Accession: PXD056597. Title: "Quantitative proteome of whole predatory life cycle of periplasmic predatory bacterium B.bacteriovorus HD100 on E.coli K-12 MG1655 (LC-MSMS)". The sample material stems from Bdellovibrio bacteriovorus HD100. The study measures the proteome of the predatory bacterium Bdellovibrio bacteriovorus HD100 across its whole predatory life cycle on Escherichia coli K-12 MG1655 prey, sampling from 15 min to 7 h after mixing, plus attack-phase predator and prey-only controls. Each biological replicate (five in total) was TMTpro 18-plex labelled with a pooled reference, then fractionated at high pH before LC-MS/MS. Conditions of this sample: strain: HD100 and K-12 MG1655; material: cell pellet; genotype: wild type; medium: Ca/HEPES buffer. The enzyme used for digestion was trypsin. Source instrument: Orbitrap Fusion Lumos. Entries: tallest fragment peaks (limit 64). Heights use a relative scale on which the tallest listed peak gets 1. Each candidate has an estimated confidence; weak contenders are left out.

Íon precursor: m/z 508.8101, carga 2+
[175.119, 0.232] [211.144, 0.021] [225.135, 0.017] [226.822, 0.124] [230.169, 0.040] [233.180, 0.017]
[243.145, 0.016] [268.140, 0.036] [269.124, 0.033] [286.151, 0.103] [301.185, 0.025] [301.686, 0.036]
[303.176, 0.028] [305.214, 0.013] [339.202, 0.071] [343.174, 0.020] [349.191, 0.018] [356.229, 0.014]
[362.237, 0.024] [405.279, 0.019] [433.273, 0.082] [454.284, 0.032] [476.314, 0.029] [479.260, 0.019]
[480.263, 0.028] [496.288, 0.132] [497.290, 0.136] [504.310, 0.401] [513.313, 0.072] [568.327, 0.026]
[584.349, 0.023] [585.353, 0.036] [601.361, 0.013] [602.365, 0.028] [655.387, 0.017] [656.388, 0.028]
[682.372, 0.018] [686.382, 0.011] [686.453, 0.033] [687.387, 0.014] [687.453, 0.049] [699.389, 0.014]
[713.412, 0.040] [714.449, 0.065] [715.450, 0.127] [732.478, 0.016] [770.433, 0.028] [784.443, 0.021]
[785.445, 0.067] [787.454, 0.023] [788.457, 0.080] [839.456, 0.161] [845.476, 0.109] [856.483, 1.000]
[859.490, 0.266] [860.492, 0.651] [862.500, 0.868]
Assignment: [TMTpro]-GAAPIQR (secure)
Precursor mass error: -4.2 ppm
Intensity explained: 24%
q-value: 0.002
Taxon: Bdellovibrio bacteriovorus
Neutral mass: 1015.606 Da
Fragment annotation:
175.119  y1
286.151  y2-NH3
303.176  y2
305.214  tag ion
339.202  internal-PIQ
362.237  b1
405.279  a2
433.273  b2
476.314  a3
496.288  y4-NH3
504.310  b3
513.313  y4
584.349  y5
601.361  b4
655.387  y6
686.453  a5
714.449  b5